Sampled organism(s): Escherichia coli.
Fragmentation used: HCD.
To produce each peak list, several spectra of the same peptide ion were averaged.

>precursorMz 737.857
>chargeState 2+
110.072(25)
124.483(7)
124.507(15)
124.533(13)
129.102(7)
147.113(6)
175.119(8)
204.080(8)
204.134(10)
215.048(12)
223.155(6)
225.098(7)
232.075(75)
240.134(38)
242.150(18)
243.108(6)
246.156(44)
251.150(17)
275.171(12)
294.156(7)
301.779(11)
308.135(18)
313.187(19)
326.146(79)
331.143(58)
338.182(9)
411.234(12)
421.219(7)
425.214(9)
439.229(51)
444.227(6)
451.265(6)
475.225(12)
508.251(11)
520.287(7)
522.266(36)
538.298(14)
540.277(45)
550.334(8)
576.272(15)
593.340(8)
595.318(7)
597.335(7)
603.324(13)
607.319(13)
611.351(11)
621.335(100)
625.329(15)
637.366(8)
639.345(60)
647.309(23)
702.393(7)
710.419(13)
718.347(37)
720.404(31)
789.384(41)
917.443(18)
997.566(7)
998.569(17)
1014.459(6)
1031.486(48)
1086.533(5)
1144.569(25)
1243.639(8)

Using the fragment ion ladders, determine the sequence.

Precursor neutral mass is 1473.699 Da (m/z 737.857, charge state 2+).

Reading from the C-terminal end, the y series starts at water plus a proton (19.018):
y1 175.119: +156.101 = R
y2 246.156: +71.037 = A
y ion 475.225: +229.069 = a gap that may be D + N (this step gives no order)
y ion 576.272: +101.047 = T
y ion 647.309: +71.037 = A
y ion 718.347: +71.038 = A
y ion 789.384: +71.037 = A
y ion 917.443: +128.059 = Q
y ion 1031.486: +114.043 = N
y ion 1144.569: +113.083 = L/I
y ion 1243.639: +99.070 = V
Remaining mass between the last y ion and MH+: 231.07 = a gap that may be C + Q (this step gives no order)

The b-ion series, read from the N-terminus, with a start of 1.007 (one proton):
b2 232.075: +231.068 = a gap that may be C + Q (this step gives no order)
b3 331.143: +99.068 = V
b4 444.227: +113.084 = L/I

So far the sequence reads {231.068}VLNQAAAT{229.069}AR, with masses in place of the unread parts. L stands for leucine or isoleucine, which have the same mass.

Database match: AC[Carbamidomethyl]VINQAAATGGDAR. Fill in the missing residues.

231.068 = AC[Carbamidomethyl] (calculated 231.068)
229.069 = GGD (calculated 229.070)
Whole peptide: calculated 1473.699 Da, measured 1473.699.

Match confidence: very strong
Peaks accounted for:
- y(1), 175.119
- a(2), 204.080
- b(2), 232.075
- y(2), 246.156
- b(3), 331.143
- b(4), 444.227
- y(5), 475.225
- y(6), 576.272
- y(7), 647.309
- y(8), 718.347
- y(9), 789.384
- y(10), 917.443
- y(11)-NH3, 1014.459
- y(11), 1031.486
- y(12), 1144.569
- y(13), 1243.639